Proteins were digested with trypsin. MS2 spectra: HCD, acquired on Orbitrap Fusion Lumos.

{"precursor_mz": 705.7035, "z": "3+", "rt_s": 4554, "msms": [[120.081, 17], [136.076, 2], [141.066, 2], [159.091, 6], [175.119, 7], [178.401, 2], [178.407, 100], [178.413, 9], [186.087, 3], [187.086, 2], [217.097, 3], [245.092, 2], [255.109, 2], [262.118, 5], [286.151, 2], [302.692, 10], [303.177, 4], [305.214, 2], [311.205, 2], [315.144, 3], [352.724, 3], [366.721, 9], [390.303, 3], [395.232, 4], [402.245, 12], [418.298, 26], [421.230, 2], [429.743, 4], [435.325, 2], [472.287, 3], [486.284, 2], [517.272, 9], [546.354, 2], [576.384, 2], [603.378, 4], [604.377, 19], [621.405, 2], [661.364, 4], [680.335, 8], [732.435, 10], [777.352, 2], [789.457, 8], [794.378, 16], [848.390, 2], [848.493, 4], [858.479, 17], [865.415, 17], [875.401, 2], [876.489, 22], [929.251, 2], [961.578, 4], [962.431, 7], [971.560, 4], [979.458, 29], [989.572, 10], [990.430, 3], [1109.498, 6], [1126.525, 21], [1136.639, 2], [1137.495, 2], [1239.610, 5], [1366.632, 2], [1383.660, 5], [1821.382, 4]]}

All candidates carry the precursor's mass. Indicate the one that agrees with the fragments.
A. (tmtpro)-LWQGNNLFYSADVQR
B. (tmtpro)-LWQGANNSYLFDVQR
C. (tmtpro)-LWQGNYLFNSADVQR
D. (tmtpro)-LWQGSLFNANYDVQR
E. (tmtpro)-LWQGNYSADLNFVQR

Choice D ((tmtpro)-LWQGSLFNANYDVQR). Matched fragment ions of the b and y series: 9 for A, 9 for B, 9 for C, 18 for D and 8 for E.

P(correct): 0.99
Peaks accounted for:
- y8, 979.458
- b1, 418.298
- b5, 876.489
- y9, 1126.525
- b2, 604.377
- y7, 865.415
- b5-H2O, 858.479
- imm. F, 120.081
- y6, 794.378
- y3, 402.245
- b6, 989.572
- b3, 732.435
- y4, 517.272
- y5, 680.335
- b4, 789.457
- y8-NH3, 962.431
- y1, 175.119
- y9-NH3, 1109.498
- imm. W, 159.091
- y12, 1383.660
- int. FN, 262.118
- y10, 1239.610
- a5, 848.493
- b6-H2O, 971.560
- y2, 303.177
- a6, 961.578
- a1, 390.303
- int. WQ, 315.144
- int. QG, 186.087
- y6-NH3, 777.352
- imm. Y, 136.076
- y2-NH3, 286.151
- a2, 576.384
- b7, 1136.639
- y12-NH3, 1366.632
- cleaved tag, 305.214
- y7-NH3, 848.390